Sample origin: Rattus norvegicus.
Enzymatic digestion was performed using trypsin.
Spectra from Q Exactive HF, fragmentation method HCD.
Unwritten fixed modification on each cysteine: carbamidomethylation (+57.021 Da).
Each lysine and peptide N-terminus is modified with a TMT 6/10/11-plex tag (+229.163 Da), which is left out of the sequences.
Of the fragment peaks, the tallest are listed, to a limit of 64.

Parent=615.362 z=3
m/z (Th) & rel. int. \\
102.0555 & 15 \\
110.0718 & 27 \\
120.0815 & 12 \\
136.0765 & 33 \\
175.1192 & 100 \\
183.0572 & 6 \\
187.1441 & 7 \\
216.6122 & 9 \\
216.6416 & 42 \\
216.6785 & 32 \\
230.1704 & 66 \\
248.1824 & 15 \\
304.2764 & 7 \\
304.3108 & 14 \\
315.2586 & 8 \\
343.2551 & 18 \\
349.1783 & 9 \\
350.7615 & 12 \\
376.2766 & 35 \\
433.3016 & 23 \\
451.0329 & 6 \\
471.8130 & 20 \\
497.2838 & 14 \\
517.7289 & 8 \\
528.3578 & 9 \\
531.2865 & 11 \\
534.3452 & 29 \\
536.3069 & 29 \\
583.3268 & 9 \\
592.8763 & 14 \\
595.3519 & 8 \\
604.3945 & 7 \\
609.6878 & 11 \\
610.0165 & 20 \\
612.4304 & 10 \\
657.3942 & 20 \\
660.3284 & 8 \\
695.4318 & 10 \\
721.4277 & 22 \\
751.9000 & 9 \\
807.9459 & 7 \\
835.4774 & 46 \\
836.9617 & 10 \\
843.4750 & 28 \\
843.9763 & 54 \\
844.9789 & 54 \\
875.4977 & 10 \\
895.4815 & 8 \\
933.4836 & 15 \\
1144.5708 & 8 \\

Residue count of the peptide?
11 residues in total.

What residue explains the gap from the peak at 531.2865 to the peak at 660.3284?
Observed 129.0419, residue mass 129.0426, matched to glutamate (E).

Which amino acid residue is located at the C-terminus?
Arginine (R).

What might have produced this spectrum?
LKQNLEEQLDR
Certainty: 0.99
Other candidates: n/a

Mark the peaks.
y1+ at 175.1192, cleaved tag at 230.1704, b10++ at 835.4774, b8++ at 721.4277, b4++ at 471.8130, b7++ at 657.3942, prec-NH3+++ 13C at 610.0165, b1+ at 343.2551, imm E at 102.0555, b6++ at 592.8763, b2++ at 350.7615, y4+ at 531.2865, prec-NH3+++ at 609.6878, b5++ at 528.3578, y9+ at 1144.5708, y5+ at 660.3284, a1+ at 315.2586